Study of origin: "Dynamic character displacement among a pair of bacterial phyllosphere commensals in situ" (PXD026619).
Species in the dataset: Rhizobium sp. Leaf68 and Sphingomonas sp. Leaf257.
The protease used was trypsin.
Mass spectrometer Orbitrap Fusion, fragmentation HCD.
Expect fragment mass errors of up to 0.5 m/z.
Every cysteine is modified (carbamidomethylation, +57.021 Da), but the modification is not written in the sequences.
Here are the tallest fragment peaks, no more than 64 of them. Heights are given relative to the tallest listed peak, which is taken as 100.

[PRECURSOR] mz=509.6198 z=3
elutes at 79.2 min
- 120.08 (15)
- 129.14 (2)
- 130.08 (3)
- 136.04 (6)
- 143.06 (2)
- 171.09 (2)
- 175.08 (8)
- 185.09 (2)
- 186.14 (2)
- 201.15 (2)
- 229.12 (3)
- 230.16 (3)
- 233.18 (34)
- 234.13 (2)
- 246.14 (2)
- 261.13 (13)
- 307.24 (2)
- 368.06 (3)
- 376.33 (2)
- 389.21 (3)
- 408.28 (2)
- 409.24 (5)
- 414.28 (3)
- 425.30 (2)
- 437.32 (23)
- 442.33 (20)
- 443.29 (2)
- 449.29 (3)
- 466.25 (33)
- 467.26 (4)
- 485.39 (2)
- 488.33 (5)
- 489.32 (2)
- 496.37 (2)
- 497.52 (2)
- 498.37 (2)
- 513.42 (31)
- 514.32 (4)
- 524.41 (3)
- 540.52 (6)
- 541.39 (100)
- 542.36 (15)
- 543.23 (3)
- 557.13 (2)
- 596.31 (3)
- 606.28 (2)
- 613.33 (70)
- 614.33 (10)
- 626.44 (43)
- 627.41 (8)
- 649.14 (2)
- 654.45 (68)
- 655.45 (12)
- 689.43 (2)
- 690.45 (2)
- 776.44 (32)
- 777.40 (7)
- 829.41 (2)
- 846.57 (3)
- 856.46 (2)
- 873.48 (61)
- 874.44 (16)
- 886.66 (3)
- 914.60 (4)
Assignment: RITAVIPYFGYAR (0.95)
Modified residues: none
Calculated monoisotopic mass: 1525.8405 Da
Explained intensity: 76%
Precursor neutral mass: 1525.838 Da
Fragment annotation:
mz,ion
120.08,immonium F
129.14,a1
136.04,immonium Y
175.08,y1
229.12,y2-NH3
246.14,y2
376.33,b7++
409.24,y3
414.28,a4
425.30,b4-NH3
437.32,y7++
442.33,b4
443.29,b4 isotope
466.25,y4
467.26,y4 isotope
513.42,a5
524.41,b5-NH3
541.39,b5
542.36,b5 isotope
596.31,y5-NH3
613.33,y5
614.33,y5 isotope
654.45,b6
655.45,b6 isotope
776.44,y6
777.40,y6 isotope
873.48,y7
874.44,y7 isotope
914.60,b8